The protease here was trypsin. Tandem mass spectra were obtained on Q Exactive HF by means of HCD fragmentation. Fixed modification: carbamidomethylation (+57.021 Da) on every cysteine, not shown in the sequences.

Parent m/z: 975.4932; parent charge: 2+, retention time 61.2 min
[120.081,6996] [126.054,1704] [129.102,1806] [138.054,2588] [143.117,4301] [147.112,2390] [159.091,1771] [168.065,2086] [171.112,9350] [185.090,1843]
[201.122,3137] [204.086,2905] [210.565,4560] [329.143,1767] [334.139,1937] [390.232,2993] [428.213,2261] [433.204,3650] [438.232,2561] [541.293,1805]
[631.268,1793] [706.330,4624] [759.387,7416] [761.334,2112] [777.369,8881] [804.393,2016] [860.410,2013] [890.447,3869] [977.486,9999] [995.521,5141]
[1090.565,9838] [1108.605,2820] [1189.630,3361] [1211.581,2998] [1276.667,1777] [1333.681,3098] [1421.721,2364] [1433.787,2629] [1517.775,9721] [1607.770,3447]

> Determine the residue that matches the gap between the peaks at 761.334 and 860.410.
Gap 99.076: valine (V), residue mass 99.068.

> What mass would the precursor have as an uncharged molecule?
1948.972 Da, i.e. (m/z − 1.00728) × 2.

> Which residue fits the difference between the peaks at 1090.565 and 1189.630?
Difference 99.065, in line with valine (V) (residue mass 99.068).

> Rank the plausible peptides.
VAFDPSGSVLSIASNDGSVK
Probability: 99%

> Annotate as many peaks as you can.
147.11 y1 +K; 390.23 y4 +GSV; 706.33 y7 +SND; 777.37 y8 +A; 890.45 y9 +I; 977.49 y10 +S; 1090.57 y11 +L; 1189.63 y12 +V; 1276.67 y13 +S; 1333.68 y14 +G; 1517.78 y16 +PS; 759.39 y16²⁺; 171.11 b2 +VA; 433.20 b4 +FD; 761.33 b8; 860.41 b9 +V; 129.10 y1-H2O; 143.12 a2; 185.09 internal-PS; 201.12 internal-LS; 329.14 internal-PSGS; 334.14 internal-AFD; 428.21 internal-PSGSV; 541.29 internal-PSGSVL; 120.08 Imm-F